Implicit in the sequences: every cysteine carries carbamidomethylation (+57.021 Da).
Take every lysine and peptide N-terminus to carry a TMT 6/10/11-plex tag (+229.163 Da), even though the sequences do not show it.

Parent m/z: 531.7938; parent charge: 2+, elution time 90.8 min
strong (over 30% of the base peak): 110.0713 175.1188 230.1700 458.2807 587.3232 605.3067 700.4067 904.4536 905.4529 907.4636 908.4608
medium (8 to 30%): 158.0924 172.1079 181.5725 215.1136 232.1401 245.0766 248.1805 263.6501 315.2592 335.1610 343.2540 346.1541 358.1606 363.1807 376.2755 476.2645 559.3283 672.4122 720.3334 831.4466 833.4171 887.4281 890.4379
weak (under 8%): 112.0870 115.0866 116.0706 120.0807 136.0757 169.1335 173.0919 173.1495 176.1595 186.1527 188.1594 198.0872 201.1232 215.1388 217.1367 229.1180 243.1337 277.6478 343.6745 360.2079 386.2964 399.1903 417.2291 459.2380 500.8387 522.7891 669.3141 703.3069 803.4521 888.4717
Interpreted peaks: 112.0870 R-NH3 immonium; 158.0924 y1-NH3; 175.1188 y1; 215.1136 y2-NH3; 215.1388 internal EL-CO; 230.1700 tag ion; 232.1401 y2; 243.1337 internal EL; 245.0766 internal DE; 315.2592 a1; 343.2540 b1; 346.1541 y3-NH3; 358.1606 internal DEL; 363.1807 y3; 458.2807 b2; 459.2380 y4-NH3; 476.2645 y4; 522.7891 prec-H2O 2+; 559.3283 a3; 587.3232 b3; 605.3067 y5; 672.4122 a4; 700.4067 b4; 703.3069 y6-NH3; 720.3334 y6; 803.4521 a5; 831.4466 b5; 888.4717 b6
Candidates, best first:
1. LDELMGR: firm
Modifications: only the fixed ones | Mass error: -1.1 ppm | Share of listed intensity explained: 63% | Residues the ladder does not order: none

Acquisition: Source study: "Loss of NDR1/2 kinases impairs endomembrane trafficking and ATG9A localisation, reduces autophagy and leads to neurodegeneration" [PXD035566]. This sample is of Mus musculus origin. Conditions of this sample: strain: C57BL/6J background; material: hippocampus; time: postnatal day 20; extract: total proteome (phospho-enrichment flow-through), high-pH reversed-phase fraction; tmt mix: 5 control and 5 Ndr1/2 double knockout hippocampi; fraction: high-pH fraction 4. Cleavage enzyme: trypsin. The peptide ions were fragmented by HCD; the mass spectrometer was Orbitrap Eclipse.